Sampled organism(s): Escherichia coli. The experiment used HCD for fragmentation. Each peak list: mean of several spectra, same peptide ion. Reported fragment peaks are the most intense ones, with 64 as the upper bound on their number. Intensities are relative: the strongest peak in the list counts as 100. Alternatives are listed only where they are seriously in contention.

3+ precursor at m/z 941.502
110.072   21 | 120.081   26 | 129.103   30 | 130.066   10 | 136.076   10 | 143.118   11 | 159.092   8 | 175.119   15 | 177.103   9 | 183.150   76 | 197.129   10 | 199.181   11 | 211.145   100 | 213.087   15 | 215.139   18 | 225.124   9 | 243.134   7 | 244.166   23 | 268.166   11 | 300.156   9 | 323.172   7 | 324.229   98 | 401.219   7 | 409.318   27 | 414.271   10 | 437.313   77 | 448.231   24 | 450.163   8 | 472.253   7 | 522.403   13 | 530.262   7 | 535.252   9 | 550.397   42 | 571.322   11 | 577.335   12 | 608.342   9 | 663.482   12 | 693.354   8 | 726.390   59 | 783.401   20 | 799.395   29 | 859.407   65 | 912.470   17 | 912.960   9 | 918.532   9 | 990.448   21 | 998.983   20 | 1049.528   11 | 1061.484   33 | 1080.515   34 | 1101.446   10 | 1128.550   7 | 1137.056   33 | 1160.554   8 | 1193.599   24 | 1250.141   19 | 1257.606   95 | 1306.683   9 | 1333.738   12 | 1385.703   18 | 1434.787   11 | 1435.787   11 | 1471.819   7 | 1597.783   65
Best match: IPILIIYGDNIPDKPVAMPAQDSWR [0.99]
Modifications: none | Theoretical neutral mass: 2821.4837 Da | Explained intensity: 71% | Stretches of unproven order: I1-P2, G8-D9, N10-I11, P12-D13, P19-D22, S23-W24
Interpreted peaks: {"Imm-Y": 136.076, "Imm-W": 159.092, "y1": 175.119, "a2": 183.150, "internal PV": 197.129, "b2": 211.145, "internal PD": 213.087, "internal PVA": 268.166, "b3": 324.229, "a4": 409.318, "b4": 437.313, "y3": 448.231, "internal YGDN": 450.163, "a5": 522.403, "b5": 550.397, "internal PDKPVA": 608.342, "b6": 663.482, "y12^2+": 693.354, "y14^2+": 799.395, "y7": 859.407, "y16^2+": 912.960, "y8": 990.448, "y18^2+": 998.983, "y9": 1061.484, "y19^2+": 1080.515, "y20-NH3^2+": 1128.550, "y20^2+": 1137.056, "y10": 1160.554, "y21^2+": 1193.599, "y22^2+": 1250.141, "y11": 1257.606, "y23^2+": 1306.683, "y12": 1385.703, "y14": 1597.783}